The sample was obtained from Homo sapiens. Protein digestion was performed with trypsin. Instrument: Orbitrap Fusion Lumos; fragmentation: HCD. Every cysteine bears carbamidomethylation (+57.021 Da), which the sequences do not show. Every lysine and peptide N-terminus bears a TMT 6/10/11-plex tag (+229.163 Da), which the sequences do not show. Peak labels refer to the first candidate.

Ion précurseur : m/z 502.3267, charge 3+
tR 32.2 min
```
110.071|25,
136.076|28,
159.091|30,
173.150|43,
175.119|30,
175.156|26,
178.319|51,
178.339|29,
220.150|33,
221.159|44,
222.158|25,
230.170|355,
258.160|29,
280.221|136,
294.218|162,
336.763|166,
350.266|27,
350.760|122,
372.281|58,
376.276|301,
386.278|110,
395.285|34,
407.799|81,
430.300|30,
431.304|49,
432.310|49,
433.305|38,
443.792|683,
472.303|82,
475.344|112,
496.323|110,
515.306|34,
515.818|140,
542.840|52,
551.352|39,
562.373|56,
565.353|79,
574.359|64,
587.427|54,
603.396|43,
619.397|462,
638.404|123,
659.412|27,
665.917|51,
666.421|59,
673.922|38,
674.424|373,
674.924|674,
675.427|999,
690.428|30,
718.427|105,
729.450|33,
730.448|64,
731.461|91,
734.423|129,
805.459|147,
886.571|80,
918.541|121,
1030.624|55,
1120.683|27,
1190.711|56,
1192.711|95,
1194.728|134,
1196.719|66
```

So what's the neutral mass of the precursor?
1503.958 Da = 3 × (m/z − 1.00728).

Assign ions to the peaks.
230.170,tag ion
294.218,b1 2+
350.760,b2 2+
376.276,y1
386.278,b3 2+
443.792,b4 2+
472.303,b5 2+
475.344,y2
496.323,precursor-H2O 3+
515.818,b6 2+
562.373,y3
565.353,b7 2+
587.427,b1
619.397,y4
734.423,y5
805.459,y6
886.571,b4
918.541,y7
1030.624,b6

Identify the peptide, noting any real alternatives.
{"KIADGSVK": "99%"}

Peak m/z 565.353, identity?
Peak m/z 565.353 -> b7 2+: the first 7 residues (KIADGSV), charge 2+.

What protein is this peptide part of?
Aldo-keto reductase family 1 member C1 (AKR1C1, Q04828), residues 68 to 75 (not unique: other genes encoding it, 3).